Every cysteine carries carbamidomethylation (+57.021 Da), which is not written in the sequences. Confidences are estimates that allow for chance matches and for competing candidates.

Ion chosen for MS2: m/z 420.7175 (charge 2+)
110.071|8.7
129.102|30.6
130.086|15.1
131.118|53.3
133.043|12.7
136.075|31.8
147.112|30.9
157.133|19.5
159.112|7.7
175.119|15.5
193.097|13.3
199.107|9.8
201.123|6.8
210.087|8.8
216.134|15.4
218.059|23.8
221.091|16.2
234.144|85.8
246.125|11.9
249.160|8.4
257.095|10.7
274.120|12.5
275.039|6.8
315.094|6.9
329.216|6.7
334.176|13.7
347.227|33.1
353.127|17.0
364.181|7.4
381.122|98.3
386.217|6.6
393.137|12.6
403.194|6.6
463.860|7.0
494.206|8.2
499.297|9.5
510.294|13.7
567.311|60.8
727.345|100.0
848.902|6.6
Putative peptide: LCGYLSK [0.99]
PTMs: only the fixed ones; Chemical formula: C37H61N9O11S; Bonds covered: 6 of 6; Observed mass: 839.420 Da; Residues the ladder does not order: none
Ion assignments:
ion	m/z
y6	727.345
CGY internal	381.122
y2	234.144
y5	567.311
y3	347.227
Y immonium	136.075
y1	147.112
y1-H2O	129.102
CG internal	218.059
GY internal	221.091
y2-H2O	216.134
y1-NH3	130.086
GYL internal	334.176
y4	510.294
GY-CO internal	193.097
C(cam) immonium	133.043
b2	274.120
a2	246.125
b4	494.206
y6^2	364.181
LS internal	201.123
y3-H2O	329.216

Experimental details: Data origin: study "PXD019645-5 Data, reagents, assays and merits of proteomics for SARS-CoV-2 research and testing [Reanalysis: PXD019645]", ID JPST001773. Cleaved with trypsin. Mass spectrometer used: Orbitrap Fusion Lumos.